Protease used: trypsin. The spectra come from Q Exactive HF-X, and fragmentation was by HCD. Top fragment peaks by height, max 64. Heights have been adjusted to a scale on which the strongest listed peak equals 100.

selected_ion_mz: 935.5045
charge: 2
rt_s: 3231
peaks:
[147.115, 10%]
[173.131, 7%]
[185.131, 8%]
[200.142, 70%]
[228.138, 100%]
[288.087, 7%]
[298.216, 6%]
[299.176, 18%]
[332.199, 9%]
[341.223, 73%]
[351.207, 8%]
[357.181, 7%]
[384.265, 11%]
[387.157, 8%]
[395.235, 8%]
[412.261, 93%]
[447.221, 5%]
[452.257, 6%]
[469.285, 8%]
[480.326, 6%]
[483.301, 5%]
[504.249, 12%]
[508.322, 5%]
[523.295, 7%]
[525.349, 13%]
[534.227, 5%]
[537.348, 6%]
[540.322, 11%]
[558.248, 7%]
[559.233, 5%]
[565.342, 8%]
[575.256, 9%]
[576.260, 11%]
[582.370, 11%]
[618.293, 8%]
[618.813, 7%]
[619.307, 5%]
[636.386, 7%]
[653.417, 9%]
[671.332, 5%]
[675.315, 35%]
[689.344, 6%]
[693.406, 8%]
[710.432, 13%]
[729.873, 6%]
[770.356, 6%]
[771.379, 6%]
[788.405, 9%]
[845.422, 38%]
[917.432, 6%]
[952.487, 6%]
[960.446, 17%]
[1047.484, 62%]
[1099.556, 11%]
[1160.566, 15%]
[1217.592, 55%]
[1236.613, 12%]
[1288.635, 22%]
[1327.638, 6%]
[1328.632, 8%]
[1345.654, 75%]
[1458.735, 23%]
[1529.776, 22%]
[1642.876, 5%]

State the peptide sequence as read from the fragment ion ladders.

Precursor record: m/z 935.5045 | charge 2+ | neutral mass 1868.994 Da.

Stepping through the y ions from the C-terminus, beginning from water plus a proton (19.018):
y1 147.115: +128.097 = K
y3 332.199: +185.084 = a gap that fits A + N, or G + Q (order open)
y4 447.221: +115.022 = D
y5 504.249: +57.028 = G
y6 618.293: +114.044 = N
y7 675.315: +57.022 = G
y8 788.405: +113.090 = L/I
y9 845.422: +57.017 = G
y10 960.446: +115.024 = D
y11 1047.484: +87.038 = S
y12 1160.566: +113.082 = L/I
y13 1217.592: +57.026 = G
y14 1288.635: +71.043 = A
y15 1345.654: +57.019 = G
y16 1458.735: +113.081 = L/I
y17 1529.776: +71.041 = A
y18 1642.876: +113.100 = L/I
Between the last y ion and the whole peptide (MH+): 227.13 = a gap that fits A + R, or L/I + N, or Q + V (order open)

b ions in order from the N-terminus, measured from a proton (1.007):
b2 228.138: +227.131 = a gap that fits A + R, or L/I + N, or Q + V (order open)
b3 341.223: +113.085 = L/I
b4 412.261: +71.038 = A
b5 525.349: +113.088 = L/I
b6 582.370: +57.021 = G
b ion 710.432: +128.062 = a gap that fits Q, or A + G (order open)

These steps get as far as {227.131}LALGAGLSDGLGNGD{185.084}K, leaving the gaps open. L is written for L/I.

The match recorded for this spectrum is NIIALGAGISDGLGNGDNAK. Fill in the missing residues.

The gap of 227.131 is NI, calculated 227.127.
The gap of 185.084 is NA, calculated 185.080.
Peptide mass: 1868.959 Da (calculated).

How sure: 0.99
Fragment ions: b2 at 228.138; b4 at 412.261; y15 at 1345.654; b3 at 341.223; a2 at 200.142; y11 at 1047.484; y13 at 1217.592; y9 at 845.422; y7 at 675.315; y16 at 1458.735; y14 at 1288.635; y17 at 1529.776; internal-LGAG at 299.176; y10 at 960.446; y12 at 1160.566; b5 at 525.349; b8 at 710.432; y5 at 504.249; b6 at 582.370; a4 at 384.265; y1 at 147.115; y3 at 332.199; y8 at 788.405; b8-NH3 at 693.406; b6-NH3 at 565.342; y6 at 618.293; internal-IA at 185.131; b4-NH3 at 395.235; y15-NH3 at 1328.632; b7-NH3 at 636.386; internal-IIA at 298.216; y16++ at 729.873; y15-H2O at 1327.638; y8-NH3 at 771.379; y4 at 447.221; b5-NH3 at 508.322; y18 at 1642.876